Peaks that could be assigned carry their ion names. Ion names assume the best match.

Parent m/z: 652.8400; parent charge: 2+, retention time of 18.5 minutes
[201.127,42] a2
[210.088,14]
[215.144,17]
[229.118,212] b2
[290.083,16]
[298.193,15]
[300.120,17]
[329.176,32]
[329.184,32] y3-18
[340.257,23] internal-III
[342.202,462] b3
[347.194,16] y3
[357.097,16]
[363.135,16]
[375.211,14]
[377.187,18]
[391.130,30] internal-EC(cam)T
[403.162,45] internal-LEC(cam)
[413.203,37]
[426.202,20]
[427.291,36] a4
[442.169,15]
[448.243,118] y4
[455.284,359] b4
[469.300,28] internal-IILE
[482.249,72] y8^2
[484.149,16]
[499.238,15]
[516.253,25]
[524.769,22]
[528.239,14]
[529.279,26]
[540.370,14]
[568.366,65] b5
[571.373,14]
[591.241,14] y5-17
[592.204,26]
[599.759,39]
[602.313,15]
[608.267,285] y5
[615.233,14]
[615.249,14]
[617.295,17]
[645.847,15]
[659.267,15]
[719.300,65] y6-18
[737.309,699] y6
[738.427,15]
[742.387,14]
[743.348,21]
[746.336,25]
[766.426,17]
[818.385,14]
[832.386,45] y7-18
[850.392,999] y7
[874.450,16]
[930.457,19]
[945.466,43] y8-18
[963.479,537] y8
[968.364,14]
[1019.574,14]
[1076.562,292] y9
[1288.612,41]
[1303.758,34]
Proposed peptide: DIIILEC(cam)TEAK (prob. 99%)
Modified residues: carbamidomethylation on C7
Chemical formula: C56H97N13O20S
Bond coverage: 7 of 10
Source protein: Large ribosomal subunit protein bL33 (rpmG, B2ULP6)
Taxon: Akkermansia muciniphila
Neutral mass: 1303.665 Da

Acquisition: Sample from Akkermansia muciniphila ATCC BAA-835. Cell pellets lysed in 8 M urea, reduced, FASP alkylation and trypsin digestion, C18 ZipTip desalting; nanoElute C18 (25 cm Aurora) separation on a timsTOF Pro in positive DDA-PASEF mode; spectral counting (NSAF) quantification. The sample: strain: ATCC BAA-835; treatment: monoculture; medium: BHI base medium; material: cell pellet; time: 24 h. For digestion, trypsin was used. The mass spectrometer used for acquisition was timsTOF Pro.